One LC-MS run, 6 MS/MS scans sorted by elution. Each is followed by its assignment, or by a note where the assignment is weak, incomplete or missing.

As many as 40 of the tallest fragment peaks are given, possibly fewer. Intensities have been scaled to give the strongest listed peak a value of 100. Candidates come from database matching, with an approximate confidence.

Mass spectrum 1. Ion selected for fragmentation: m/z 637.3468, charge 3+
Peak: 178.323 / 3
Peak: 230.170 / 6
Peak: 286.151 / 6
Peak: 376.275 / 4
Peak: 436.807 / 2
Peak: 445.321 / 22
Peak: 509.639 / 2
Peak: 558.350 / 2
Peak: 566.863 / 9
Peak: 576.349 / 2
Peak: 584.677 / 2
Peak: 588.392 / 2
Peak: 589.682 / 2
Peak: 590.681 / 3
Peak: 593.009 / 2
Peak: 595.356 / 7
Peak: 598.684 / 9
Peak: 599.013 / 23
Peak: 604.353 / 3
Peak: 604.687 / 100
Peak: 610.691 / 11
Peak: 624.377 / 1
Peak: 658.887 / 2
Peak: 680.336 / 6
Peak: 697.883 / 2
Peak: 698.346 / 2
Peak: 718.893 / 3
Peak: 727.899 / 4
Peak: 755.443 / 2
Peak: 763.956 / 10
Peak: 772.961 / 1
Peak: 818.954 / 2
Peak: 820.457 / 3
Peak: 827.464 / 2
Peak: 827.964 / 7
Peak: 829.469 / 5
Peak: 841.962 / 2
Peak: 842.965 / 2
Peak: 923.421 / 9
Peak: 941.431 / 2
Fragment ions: 376.275 [y1]; 445.321 [y3 2+]; 566.863 [y5 2+]; 624.377 [y6 2+]; 286.151 [b2]; 436.807 [y3-NH3 2+]; 558.350 [y5-NH3 2+]; 658.887 [y7-H3PO4 2+]; 763.956 [y9-H3PO4 2+]; 680.336 [b6-H3PO4]; 923.421 [b8-H3PO4]; 718.893 [b10-H3PO4 2+]; 604.687 [prec-H3PO4 3+]; 230.170 [whole tag]
What it could be:
#1 (ac)-SRPLS(ph)DQDK(tmt)RK(tmt) (almost certain, 99%)
PTMs: acetylation on the N-terminus, phosphorylation on S5, a TMT 6/10/11-plex tag on K9 and a TMT 6/10/11-plex tag on K11 | Species: Mus musculus

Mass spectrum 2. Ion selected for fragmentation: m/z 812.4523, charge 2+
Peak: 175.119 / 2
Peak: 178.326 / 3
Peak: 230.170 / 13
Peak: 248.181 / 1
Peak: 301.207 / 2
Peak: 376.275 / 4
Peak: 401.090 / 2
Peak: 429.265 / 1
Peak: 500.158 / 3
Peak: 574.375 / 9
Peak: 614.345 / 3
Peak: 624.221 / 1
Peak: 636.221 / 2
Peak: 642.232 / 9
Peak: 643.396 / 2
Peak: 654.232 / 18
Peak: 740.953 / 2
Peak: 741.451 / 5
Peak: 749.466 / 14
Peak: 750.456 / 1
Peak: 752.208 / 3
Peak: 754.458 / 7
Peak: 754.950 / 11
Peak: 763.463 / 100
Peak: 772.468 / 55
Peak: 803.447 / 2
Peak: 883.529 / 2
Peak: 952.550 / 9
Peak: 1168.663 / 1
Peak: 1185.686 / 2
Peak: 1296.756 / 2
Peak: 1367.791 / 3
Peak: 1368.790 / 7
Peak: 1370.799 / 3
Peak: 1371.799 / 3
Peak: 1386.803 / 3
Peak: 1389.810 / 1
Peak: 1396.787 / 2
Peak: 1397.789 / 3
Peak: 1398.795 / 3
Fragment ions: 376.275 [y1]; 574.375 [y3]; 301.207 [b1]; 429.265 [b2]; 614.345 [b4]; 883.529 [b6]; 643.396 [y4-H3PO4]; 952.550 [b7-H3PO4]; 763.463 [prec-H3PO4 2+]; 803.447 [prec-H2O 2+]; 230.170 [whole tag]
What it could be:
#1 (tmt)-AQGQIRS(ph)PTK(tmt) (almost certain, 99%)
PTMs: a TMT 6/10/11-plex tag on the N-terminus, phosphorylation on S7 and a TMT 6/10/11-plex tag on K10 | Species: Mus musculus

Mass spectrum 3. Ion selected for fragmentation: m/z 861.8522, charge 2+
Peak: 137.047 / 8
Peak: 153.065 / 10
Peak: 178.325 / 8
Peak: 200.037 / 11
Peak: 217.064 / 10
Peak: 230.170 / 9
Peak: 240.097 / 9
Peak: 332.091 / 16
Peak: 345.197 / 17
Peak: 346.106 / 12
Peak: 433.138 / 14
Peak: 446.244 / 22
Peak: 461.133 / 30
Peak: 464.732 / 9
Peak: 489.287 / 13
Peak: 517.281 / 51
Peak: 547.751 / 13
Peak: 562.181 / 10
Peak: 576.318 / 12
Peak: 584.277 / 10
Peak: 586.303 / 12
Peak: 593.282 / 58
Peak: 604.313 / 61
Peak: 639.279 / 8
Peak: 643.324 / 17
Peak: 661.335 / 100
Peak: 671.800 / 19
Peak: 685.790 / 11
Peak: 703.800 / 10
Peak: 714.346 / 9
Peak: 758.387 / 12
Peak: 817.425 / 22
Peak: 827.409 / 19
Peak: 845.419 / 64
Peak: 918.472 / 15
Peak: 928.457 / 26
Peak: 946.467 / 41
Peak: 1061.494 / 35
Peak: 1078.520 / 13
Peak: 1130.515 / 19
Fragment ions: 345.197 [b1]; 446.244 [b2]; 517.281 [b3]; 604.313 [b4]; 661.335 [b5]; 758.387 [b6]; 845.419 [b7]; 946.467 [b8]; 1061.494 [b9]; 586.303 [b4-H2O]; 643.324 [b5-H2O]; 827.409 [b7-H2O]; 928.457 [b8-H2O]; 1130.515 [b10-H3PO4]; 489.287 [a3]; 576.318 [a4]; 817.425 [a7]; 918.472 [a8]; 230.170 [whole tag]
What it could be:
#1 (tmt)-DTASGPSTDS(ph)M(ox)ELS (almost certain, 98%)
PTMs: a TMT 6/10/11-plex tag on the N-terminus, phosphorylation on S10 and oxidation on M11 | Species: Mus musculus

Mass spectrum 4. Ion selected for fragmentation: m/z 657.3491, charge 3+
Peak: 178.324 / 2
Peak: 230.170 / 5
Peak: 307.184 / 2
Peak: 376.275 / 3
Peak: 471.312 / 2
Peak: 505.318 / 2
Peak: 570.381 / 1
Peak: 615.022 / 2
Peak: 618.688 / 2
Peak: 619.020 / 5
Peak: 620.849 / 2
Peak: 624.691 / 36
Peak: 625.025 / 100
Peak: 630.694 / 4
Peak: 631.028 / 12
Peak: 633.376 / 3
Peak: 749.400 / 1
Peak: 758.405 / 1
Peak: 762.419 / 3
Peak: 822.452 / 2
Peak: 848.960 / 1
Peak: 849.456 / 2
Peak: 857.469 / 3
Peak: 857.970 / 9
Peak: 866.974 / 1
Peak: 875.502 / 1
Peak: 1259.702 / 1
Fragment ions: 376.275 [y1]; 505.318 [y2]; 633.376 [y3]; 762.419 [y4]; 875.502 [y5]; 1259.702 [y9]; 307.184 [b4-H3PO4 2+]; 624.691 [prec-H3PO4 3+]; 230.170 [whole tag]
What it could be:
#1 (tmt)-S(ph)ASRPSSLIEQEK(tmt) (about even, 60%)
#2 (tmt)-SAS(ph)RPSSLIEQEK(tmt) (less likely, 35%)
The site of the modification is ambiguous.
Species: Mus musculus

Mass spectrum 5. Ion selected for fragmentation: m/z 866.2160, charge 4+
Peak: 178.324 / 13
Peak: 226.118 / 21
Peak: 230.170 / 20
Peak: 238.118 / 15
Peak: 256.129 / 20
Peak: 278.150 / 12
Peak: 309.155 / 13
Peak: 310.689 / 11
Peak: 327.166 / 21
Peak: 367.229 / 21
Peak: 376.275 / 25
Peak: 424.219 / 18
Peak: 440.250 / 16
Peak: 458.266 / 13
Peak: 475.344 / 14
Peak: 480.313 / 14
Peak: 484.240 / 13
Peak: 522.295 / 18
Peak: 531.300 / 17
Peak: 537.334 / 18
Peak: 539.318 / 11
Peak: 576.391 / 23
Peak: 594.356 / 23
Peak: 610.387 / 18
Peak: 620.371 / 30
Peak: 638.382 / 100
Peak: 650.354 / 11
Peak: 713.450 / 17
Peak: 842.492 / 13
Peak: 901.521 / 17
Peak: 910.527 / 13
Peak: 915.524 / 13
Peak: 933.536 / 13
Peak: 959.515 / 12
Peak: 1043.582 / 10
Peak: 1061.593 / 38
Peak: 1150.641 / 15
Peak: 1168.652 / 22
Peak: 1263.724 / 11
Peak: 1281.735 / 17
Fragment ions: 376.275 [y1]; 475.344 [y2]; 576.391 [y3]; 713.450 [y4]; 842.492 [y5]; 959.515 [y15 2+]; 367.229 [b1]; 480.313 [b2]; 537.334 [b3]; 638.382 [b4]; 933.536 [b7]; 1061.593 [b8]; 531.300 [b8 2+]; 1168.652 [y9-H3PO4]; 1281.735 [y10-H3PO4]; 910.527 [y15-H3PO4 2+]; 620.371 [b4-H2O]; 310.689 [b4-H2O 2+]; 915.524 [b7-H2O]; 458.266 [b7-H2O 2+]; 1043.582 [b8-H2O]; 522.295 [b8-H2O 2+]; 650.354 [b11-NH3 2+]; 610.387 [a4]; 226.118 [QP internal]; 238.118 [GTP-H2O internal]; 256.129 [GTP internal]; 309.155 [PTQ-H2O internal]; 327.166 [PTQ internal]; 424.219 [PPTQ internal]; 440.250 [PQTL internal]; 484.240 [PSAVE internal]; 539.318 [PQTLV internal]; 230.170 [whole tag]
What it could be:
#1 (tmt)-HLGTPPTQPSAVEPQTLVLGTS(ph)VEHTVK(tmt) (about even, 55%)
#2 (tmt)-HLGTPPTQPSAVEPQTLVLGT(ph)SVEHTVK(tmt) (about even, 40%)
The site of the modification is ambiguous.
Species: Mus musculus

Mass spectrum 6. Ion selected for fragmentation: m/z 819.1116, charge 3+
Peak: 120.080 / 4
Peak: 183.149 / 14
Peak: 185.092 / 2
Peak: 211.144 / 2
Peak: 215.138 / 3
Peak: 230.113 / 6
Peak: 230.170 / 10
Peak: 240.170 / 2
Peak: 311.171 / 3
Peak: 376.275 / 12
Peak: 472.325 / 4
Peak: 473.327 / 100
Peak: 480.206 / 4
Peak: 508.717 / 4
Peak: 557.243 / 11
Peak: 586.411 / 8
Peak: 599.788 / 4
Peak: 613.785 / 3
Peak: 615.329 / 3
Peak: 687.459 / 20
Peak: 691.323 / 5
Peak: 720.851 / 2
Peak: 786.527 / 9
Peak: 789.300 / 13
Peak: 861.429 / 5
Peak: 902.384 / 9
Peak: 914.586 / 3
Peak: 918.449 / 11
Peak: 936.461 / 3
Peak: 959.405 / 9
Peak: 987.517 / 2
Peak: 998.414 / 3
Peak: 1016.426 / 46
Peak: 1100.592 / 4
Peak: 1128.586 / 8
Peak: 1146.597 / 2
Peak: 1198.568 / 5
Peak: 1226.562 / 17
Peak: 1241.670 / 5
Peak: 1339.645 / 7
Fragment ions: 376.275 [y1]; 473.327 [y2]; 586.411 [y3]; 687.459 [y4]; 786.527 [y5]; 914.586 [y6]; 789.300 [b5]; 902.384 [b6]; 959.405 [b7]; 1016.426 [b8]; 1226.562 [b10]; 1339.645 [b11]; 691.323 [b5-H3PO4]; 861.429 [b7-H3PO4]; 918.449 [b8-H3PO4]; 998.414 [b8-H2O]; 1128.586 [b10-H3PO4]; 1241.670 [b11-H3PO4]; 1198.568 [a10]; 183.149 [PI-CO internal]; 211.144 [PI internal]; 215.138 [IT internal]; 230.113 [TQ internal]; 230.170 [whole tag]
What it could be:
#1 (tmt)-GS(ph)YGDLGGPIITTQVTIPK(tmt) (almost certain, 99%)
PTMs: a TMT 6/10/11-plex tag on the N-terminus, phosphorylation on S2 and a TMT 6/10/11-plex tag on K19 | Species: Mus musculus

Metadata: The analysed material came from Mus musculus. Experimental condition: strain: C57BL/6J; material: quadriceps muscle; extract: TiO2 phosphopeptide enrichment (acetyl-lysine flow-through); sex: female; mixed groups: young, aged, aged + Corylin, pooled reference. enzyme=trypsin. The spectra were recorded on Orbitrap Fusion Lumos.